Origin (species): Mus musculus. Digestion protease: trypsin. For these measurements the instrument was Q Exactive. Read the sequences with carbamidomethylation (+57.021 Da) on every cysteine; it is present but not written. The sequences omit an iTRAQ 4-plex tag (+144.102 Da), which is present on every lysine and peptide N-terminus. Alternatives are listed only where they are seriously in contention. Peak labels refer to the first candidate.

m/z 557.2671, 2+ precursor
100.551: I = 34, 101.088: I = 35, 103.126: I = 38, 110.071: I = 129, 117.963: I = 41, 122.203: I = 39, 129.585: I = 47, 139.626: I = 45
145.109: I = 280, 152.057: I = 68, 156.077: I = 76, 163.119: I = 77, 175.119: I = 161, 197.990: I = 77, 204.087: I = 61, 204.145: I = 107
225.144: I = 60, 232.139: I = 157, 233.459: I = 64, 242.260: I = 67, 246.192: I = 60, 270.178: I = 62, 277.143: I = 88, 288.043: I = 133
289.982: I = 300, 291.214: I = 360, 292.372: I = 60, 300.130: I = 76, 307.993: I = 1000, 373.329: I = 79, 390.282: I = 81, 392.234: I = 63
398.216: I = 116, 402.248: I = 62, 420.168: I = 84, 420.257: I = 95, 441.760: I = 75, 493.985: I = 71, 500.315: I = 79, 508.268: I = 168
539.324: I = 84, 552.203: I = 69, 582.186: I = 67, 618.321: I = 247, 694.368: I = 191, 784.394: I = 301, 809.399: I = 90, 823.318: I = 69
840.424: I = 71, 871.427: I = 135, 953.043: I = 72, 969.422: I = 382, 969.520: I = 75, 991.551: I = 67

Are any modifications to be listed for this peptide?
None.

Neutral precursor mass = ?
Evaluating 2 × (m/z − 1.00728) gives 1112.520 Da.

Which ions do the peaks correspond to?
{"y1 +K": 291.214, "y2 +V": 390.282, "y5 +CGS": 694.368, "y6 +D": 809.399, "b2 +CD": 420.168, "b6": 823.318, "a1": 277.143, "a3": 552.203, "whole tag": 145.109}

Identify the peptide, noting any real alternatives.
1) CDCGSVK, probability 90%

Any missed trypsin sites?
Missed sites: 0.